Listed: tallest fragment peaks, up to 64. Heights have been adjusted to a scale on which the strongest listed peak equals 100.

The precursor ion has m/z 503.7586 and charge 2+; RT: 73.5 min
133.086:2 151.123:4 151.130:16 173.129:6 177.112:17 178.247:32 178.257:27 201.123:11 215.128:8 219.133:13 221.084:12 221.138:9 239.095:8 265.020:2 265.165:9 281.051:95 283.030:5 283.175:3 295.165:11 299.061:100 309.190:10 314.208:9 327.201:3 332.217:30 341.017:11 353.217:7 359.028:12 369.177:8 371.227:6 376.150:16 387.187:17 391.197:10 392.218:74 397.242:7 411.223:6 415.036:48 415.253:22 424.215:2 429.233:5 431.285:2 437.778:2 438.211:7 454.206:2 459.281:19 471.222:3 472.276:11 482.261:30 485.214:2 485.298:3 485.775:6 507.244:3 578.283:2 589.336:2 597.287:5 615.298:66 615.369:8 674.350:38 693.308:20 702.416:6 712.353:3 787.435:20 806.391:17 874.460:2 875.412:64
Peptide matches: {"SLIDADPYL": "very strong, 99%"}
Mods: none; Formula: C46H71N9O16; Error: +0.8 ppm; Share of listed intensity explained: 33%; Backbone bonds with an ion: 7 of 8; Protein match: Cyclin-A2 (CCNA2, P20248)
Fragment annotation:
173.129 a2
201.123 b2
295.165 y2
314.208 b3
376.150 internal DPY
392.218 y3
411.223 b4-H2O
429.233 b4
482.261 b5-H2O
507.244 y4
578.283 y5
597.287 b6-H2O
615.298 b6
693.308 y6
712.353 b7
806.391 y7
875.412 b8

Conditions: The material is from Homo sapiens. Experimental condition: strain: JY cell line. Proteolytic digestion was not part of the sample preparation. Fragmented using CID.